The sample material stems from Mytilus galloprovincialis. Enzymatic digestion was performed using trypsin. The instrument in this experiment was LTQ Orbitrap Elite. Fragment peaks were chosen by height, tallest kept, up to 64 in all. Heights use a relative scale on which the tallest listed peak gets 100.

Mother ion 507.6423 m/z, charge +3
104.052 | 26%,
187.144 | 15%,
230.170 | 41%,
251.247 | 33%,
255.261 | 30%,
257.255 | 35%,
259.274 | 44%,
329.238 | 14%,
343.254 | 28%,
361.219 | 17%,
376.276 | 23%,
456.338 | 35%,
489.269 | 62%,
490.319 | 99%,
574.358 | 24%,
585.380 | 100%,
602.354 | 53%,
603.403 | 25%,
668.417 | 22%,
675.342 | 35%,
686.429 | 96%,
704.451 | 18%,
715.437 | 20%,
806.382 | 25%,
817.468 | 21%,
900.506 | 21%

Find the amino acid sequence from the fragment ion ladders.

From precursor m/z 507.6423 and charge 3+, the neutral mass comes to 1519.905 Da.

Reading from the C-terminal end, the y series starts at water plus a proton (19.018):
y1 376.276: +357.258 = K(+229.16)
y2 490.319: +114.043 = N
y3 603.403: +113.084 = L/I
y4 704.451: +101.048 = T
Subtract the last y ion from the whole peptide (MH+): 816.46 = an unassigned stretch

b series, read from the N-terminus, beginning at a proton (1.007):
b1 343.254: +342.247 = L/I with the terminal +229.16
b2 456.338: +113.084 = L/I
b3 585.380: +129.042 = E
b4 686.429: +101.049 = T
b5 817.468: +131.039 = M

The matching sequence is [TMT6plex]-LLETMTINK[TMT6plex], which has a calculated mass of 1519.905 Da. Telling L from I takes more than these masses.

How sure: 0.99
Ions assigned: 376.276: y1, 490.319: y2, 603.403: y3, 704.451: y4, 343.254: b1, 456.338: b2, 585.380: b3, 686.429: b4, 817.468: b5, 668.417: b4-H2O, 900.506: b6-H2O, 104.052: immonium M, 230.170: whole tag